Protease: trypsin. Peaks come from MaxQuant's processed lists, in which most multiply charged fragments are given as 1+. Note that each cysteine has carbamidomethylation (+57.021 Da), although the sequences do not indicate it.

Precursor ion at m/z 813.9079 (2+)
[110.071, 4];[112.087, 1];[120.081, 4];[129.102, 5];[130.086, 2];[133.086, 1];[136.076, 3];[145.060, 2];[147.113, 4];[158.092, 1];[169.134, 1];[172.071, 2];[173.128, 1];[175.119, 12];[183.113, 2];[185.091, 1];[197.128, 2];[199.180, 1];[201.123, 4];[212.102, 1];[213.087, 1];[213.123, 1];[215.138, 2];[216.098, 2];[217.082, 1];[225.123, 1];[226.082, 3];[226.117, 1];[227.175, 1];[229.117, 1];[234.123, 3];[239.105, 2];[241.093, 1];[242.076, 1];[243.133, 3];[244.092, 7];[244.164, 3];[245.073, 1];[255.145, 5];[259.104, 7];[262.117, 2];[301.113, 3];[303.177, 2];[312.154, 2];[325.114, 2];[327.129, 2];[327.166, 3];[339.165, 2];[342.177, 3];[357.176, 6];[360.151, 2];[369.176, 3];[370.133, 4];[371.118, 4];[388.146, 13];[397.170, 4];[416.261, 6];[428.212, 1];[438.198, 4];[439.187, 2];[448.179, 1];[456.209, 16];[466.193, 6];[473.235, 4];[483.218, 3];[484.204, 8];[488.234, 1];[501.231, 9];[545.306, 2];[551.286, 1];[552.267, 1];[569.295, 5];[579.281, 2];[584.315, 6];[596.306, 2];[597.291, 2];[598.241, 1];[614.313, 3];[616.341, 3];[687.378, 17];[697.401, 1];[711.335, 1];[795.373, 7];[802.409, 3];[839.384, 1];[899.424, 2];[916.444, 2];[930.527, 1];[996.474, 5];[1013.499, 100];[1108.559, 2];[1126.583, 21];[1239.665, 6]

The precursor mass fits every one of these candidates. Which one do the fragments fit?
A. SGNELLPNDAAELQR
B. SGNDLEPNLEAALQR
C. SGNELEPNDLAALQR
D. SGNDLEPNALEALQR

Answer A: SGNELLPNDAAELQR.

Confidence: 99%
Matched peaks: y9 = 1013.499 | y10 = 1126.583 | y6 = 687.378 | b4 = 388.146 | y1 = 175.119 | b5 = 501.231 | b5-NH3 = 484.204 | b3 = 259.104 | internal NE = 244.092 | y11 = 1239.665 | internal NEL = 357.176 | y3 = 416.261 | y9-NH3 = 996.474 | a5 = 473.235 | b4-NH3 = 371.118 | b4-H2O = 370.133 | b5-H2O = 483.218 | internal EL = 243.133 | internal GNE = 301.113 | y7 = 802.409 | b6 = 614.313 | y5 = 616.341 | internal NE-H2O = 226.082 | internal PND = 327.129 | internal NEL-H2O = 339.165 | b2 = 145.060 | y2 = 303.177 | a4 = 360.151 | internal GN = 172.071 | b6-NH3 = 597.291 | internal NE-CO = 216.098 | y8 = 916.444 | b6-H2O = 596.306 | y8-NH3 = 899.424 | y4 = 545.306 | internal EL-CO = 215.138 | internal PN = 212.102 | b3-NH3 = 242.076 | y1-NH3 = 158.092 | b3-H2O = 241.093 | imm(R-NH3) = 112.087 | internal LL = 227.175 | internal LL-CO = 199.180 | internal EL-H2O = 225.123